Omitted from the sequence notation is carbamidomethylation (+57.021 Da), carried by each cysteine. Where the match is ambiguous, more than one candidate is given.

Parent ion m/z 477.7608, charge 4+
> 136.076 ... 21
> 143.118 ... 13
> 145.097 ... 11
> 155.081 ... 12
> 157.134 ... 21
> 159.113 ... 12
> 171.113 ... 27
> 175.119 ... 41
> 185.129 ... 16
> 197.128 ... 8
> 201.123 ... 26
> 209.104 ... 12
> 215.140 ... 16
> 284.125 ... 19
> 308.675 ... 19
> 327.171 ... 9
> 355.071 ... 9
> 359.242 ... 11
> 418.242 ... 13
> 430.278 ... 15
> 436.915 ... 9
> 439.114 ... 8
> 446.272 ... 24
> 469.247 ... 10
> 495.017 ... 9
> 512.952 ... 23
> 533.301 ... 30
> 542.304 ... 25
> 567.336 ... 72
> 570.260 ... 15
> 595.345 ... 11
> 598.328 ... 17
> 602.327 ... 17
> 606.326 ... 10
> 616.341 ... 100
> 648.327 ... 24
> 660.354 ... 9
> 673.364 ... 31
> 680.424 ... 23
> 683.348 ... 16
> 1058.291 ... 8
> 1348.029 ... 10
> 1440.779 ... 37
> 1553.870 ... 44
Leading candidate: (pyro)-QATALNHSATHLLHAALR
Reliability: 0.99
PTMs: cyclisation to pyroglutamate on the N-terminus
Calculated monoisotopic mass: 1907.0126 Da
Mass error: +0.8 ppm
Matched intensity: 34%
Protein match: Alanine--tRNA ligase (alaS, Q9I553)
Position in protein: 556-573
Protein's organism: Pseudomonas aeruginosa
Order not fixed by the main ion series: Q1-T3, N6-H7, S8-L12, A16-L17
Peak identities:
m/z 175.12: y1
m/z 359.24: y3
m/z 430.28: y4
m/z 567.34: y5
m/z 680.42: y6
m/z 595.35: y11^2+
m/z 1440.78: y13
m/z 1553.87: y14
m/z 542.30: y15^3+
m/z 284.13: b3
m/z 155.08: a2

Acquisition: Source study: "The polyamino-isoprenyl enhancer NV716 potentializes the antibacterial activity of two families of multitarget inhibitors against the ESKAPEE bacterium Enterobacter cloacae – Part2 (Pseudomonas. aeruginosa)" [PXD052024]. Sample source (organism): Pseudomonas aeruginosa BWHPSA046. Experimental condition: strain: PAO1; material: total cell lysate; extract: streptavidin enrichment of desthiobiotin-clicked proteins. Digestion: trypsin. Instrument: Q Exactive Plus. Fragment m/z values are singly charged equivalents where a charge could be assigned, and as recorded otherwise.